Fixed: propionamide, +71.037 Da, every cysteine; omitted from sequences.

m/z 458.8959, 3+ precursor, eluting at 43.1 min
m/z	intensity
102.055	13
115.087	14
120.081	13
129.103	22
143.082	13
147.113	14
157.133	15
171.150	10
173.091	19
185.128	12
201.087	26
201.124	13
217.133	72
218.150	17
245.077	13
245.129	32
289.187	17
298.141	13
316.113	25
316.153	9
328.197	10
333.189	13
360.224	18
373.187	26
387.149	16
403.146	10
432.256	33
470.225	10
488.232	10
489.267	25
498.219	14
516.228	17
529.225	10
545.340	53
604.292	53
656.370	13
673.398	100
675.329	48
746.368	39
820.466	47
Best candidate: AEDSLLAADEAAAK (99%)
PTMs: none | Chemical formula: C57H95N15O24 | Precursor mass error: -1.1 ppm | Share of listed intensity explained: 46% | Bonds covered: 12 of 13 | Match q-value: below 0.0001 | Protein: Tropomyosin 1 (TPM1, A0A3Q1LPQ6) | Position in protein: 99-112 | Taxon: Bos taurus | Observed mass: 1373.666 Da
What each peak is:
102.055	13	immonium E
115.087	14	n/a
120.081	13	n/a
129.103	22	y1-H2O
143.082	13	n/a
147.113	14	y1
157.133	15	n/a
171.150	10	n/a
173.091	19	a2
185.128	12	n/a
201.087	26	b2
201.124	13	y2-NH3
217.133	72	n/a
218.150	17	y2
245.077	13	n/a
245.129	32	n/a
289.187	17	y3
298.141	13	int. DSL-H2O
316.113	25	b3
316.153	9	int. DSL
328.197	10	n/a
333.189	13	n/a
360.224	18	y4
373.187	26	n/a
387.149	16	int. AADE
403.146	10	b4
432.256	33	n/a
470.225	10	n/a
488.232	10	a5
489.267	25	y5
498.219	14	b5-H2O
516.228	17	b5
529.225	10	n/a
545.340	53	n/a
604.292	53	y6
656.370	13	n/a
673.398	100	n/a
675.329	48	y7
746.368	39	y8
820.466	47	n/a

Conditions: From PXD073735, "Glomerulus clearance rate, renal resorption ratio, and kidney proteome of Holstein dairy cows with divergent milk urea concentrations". Material from Bos taurus was analysed. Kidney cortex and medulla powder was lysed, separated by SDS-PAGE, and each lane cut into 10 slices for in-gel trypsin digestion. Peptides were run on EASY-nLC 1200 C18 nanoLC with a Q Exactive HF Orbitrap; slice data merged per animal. Conditions of this sample: strain: German Holstein; material: kidney cortex and medulla; medium: total mixed ration, 15% crude protein. Proteins were digested with trypsin. The peptides were measured on Q Exactive HF.